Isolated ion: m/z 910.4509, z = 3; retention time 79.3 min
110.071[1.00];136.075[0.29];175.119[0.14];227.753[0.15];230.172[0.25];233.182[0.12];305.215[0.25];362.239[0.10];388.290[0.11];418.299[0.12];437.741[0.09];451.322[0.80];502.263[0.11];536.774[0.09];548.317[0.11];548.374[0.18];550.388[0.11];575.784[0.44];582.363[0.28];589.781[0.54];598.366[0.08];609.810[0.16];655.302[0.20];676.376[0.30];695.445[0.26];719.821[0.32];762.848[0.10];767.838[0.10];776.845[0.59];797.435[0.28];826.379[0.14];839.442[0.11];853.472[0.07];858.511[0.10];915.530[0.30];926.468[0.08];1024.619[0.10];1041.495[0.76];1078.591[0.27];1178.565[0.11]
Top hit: [+304.2071]-GWQYSDHMENVYGYLMK[+304.2071]
Chance of being right: 99%
Modifications: a TMTpro tag on the N-terminus and a TMTpro tag on K17
Calculated mass: 2728.3275 Da
Error: +1.2 ppm
Matched intensity: 72%
Bonds covered: 16 of 16
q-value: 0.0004
Organism: Homo sapiens
Identified fragments: y1 451.322; y2 582.363; y3 695.445; y4 858.511; y5 915.530; y6 1078.591; b1 362.239; b2 548.317; b3 676.376; b4 839.442; b5 926.468; b6 1041.495; b7 1178.565; b7^2 589.781; b8^2 655.302; b9^2 719.821; b10^2 776.845; b11^2 826.379; b10-H2O^2 767.838; imm H 110.071; imm Y 136.075; cleaved tag 305.215

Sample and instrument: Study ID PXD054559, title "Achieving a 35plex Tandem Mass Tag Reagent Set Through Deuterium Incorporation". The sample analysed here came from Homo sapiens. Sample details: material: cells. The peptides result from digestion with trypsin. Frag. method: HCD.